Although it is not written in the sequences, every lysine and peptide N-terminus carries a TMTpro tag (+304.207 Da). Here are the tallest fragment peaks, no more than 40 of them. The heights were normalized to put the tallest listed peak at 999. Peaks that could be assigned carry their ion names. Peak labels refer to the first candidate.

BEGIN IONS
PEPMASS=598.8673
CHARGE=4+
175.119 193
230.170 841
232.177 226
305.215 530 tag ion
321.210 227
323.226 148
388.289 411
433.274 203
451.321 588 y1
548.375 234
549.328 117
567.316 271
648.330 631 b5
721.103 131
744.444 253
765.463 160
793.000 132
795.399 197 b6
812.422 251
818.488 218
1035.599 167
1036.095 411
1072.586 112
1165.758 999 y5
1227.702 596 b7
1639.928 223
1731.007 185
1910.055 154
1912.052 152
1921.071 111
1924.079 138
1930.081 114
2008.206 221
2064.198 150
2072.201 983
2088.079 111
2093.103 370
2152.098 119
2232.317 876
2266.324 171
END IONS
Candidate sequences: {"GGGGDFKPQGKK": 0.90}
Mods: only the fixed ones; Formula: C83[13C]28H182N20[15N]8O28; Precursor mass error: +0.9 ppm; Organism: Mus musculus; Residues whose order the peaks leave open: G1-D5, P8-K11

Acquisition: Sample from Mus musculus. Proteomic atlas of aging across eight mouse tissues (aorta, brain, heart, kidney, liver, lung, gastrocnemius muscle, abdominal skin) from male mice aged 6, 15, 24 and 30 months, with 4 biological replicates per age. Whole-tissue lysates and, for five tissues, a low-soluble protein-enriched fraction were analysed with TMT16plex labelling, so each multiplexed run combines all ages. Recorded for this sample: strain: C57BL/6J; genotype: wild type; mixed in run: ages 6, 15, 24 and 30 months. Protein digestion was performed with trypsin. The instrument was Orbitrap Fusion Lumos.